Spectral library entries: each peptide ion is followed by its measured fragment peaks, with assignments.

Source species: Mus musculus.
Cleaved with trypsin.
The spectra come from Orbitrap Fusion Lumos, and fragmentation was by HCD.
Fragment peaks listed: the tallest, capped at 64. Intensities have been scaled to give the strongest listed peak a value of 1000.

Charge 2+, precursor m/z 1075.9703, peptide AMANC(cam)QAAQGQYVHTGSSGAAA
1. 127.086 | 212
2. 133.043 | 131 immonium C(cam)
3. 175.089 | 391 a2
4. 178.065 | 98
5. 186.088 | 165 internal-AN
6. 200.104 | 85 internal-QA
7. 203.085 | 465 b2
8. 239.114 | 141 internal-HT
9. 274.123 | 169 b3
10. 275.082 | 237 internal-NC(cam)
11. 289.097 | 278 internal-C(cam)Q
12. 317.129 | 107 internal-MAN
13. 343.150 | 92
14. 346.120 | 236 internal-ANC(cam)
15. 360.139 | 244
16. 388.166 | 285 b4
17. 403.141 | 148 internal-NC(cam)Q
18. 431.180 | 130
19. 440.136 | 91
20. 443.187 | 92
21. 457.156 | 187
22. 474.181 | 220
23. 528.192 | 182
24. 545.221 | 189
25. 548.206 | 197 b5
26. 583.234 | 84
27. 585.274 | 165
28. 598.260 | 155
29. 599.225 | 124
30. 616.244 | 85
31. 621.297 | 83
32. 640.289 | 102
33. 658.301 | 109 y14-H2O²⁺
34. 659.238 | 107 b6-NH3
35. 669.300 | 189
36. 686.323 | 148
37. 696.309 | 92
38. 713.312 | 94
39. 730.277 | 182 b7-NH3
40. 740.335 | 256 y9-H2O
41. 747.290 | 88 b7
42. 758.345 | 1000 y9
43. 768.365 | 83
44. 784.370 | 134
45. 855.402 | 112
46. 857.412 | 240 y10
47. 885.404 | 104
48. 956.445 | 90
49. 1020.468 | 230 y11
50. 1045.468 | 126
51. 1116.514 | 172
52. 1173.539 | 100
53. 1187.528 | 130 y13-H2O
54. 1205.552 | 533 y13
55. 1227.523 | 92
56. 1244.561 | 207
57. 1315.590 | 344 y14-H2O
58. 1333.600 | 174 y14
59. 1386.636 | 193 y15-H2O
60. 1404.637 | 490 y15
61. 1457.667 | 90 y16-H2O
62. 1475.673 | 371 y16
63. 1586.707 | 135 y17-NH3
64. 1603.706 | 115
Match probability: 99%